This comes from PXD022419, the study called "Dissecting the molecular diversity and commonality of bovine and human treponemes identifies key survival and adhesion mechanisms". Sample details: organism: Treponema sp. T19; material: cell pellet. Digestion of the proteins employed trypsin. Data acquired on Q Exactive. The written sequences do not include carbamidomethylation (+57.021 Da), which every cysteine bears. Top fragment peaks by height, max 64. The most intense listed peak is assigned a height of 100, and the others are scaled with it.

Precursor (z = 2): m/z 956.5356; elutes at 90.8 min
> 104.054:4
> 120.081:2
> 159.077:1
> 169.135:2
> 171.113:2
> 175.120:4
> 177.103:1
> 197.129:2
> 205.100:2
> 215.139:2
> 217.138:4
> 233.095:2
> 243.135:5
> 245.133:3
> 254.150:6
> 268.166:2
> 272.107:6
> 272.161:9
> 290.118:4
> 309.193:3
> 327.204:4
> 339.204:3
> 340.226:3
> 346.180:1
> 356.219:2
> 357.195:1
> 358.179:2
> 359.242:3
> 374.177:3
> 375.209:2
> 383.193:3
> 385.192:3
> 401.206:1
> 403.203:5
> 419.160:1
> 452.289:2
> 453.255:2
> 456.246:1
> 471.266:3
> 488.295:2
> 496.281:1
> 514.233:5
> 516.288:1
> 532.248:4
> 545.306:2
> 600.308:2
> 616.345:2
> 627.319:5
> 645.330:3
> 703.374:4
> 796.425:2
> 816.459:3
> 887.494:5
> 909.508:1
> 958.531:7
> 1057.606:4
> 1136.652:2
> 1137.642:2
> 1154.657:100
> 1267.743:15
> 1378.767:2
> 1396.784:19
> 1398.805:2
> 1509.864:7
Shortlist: {"IGTMIELPVAALSAGEIAR": 0.99}
Formula: C84H146N22O26S
Calculated mass: 1911.0499 Da
Error: +3.5 ppm
Share of listed intensity explained: 85%
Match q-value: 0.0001
Protein: Pyruvate, phosphate dikinase (HMPREF9195_01616, A0AA87NSD1)
Protein positions: 745-763
Measured neutral mass: 1911.057 Da
Stretches of unproven order: I1-G2, G15-E16, I17-A18
Fragment assignments: y(1)+ = 175.120, y(3)+ = 359.242, y(5)+ = 545.306, y(6)+ = 616.345, y(7)+ = 703.374, y(8)+ = 816.459, y(9)+ = 887.494, y(10)+ = 958.531, y(11)+ = 1057.606, y(12)+ = 1154.657, y(13)+ = 1267.743, y(14)+ = 1396.784, y(15)+ = 1509.864, b(2)+ = 171.113, b(3)+ = 272.161, b(4)+ = 403.203, b(5)+ = 516.288, b(6)+ = 645.330, y(12)-H2O+ = 1136.652, y(14)-H2O+ = 1378.767, b(3)-H2O+ = 254.150, b(4)-H2O+ = 385.192, b(6)-H2O+ = 627.319, a(4)+ = 375.209, a(5)+ = 488.295, internal-GT = 159.077, internal-PV-CO = 169.135, internal-PV = 197.129, internal-TM-CO = 205.100, internal-IE-CO = 215.139, internal-MI-CO = 217.138, internal-TM = 233.095, internal-IE = 243.135, internal-MI = 245.133, internal-PVA = 268.166, internal-GTM-H2O = 272.107, internal-GTM = 290.118, internal-PVAA = 339.204, internal-TMI = 346.180, internal-IEL = 356.219, internal-MIE = 374.177, internal-PVAAL = 452.289, imm. M = 104.054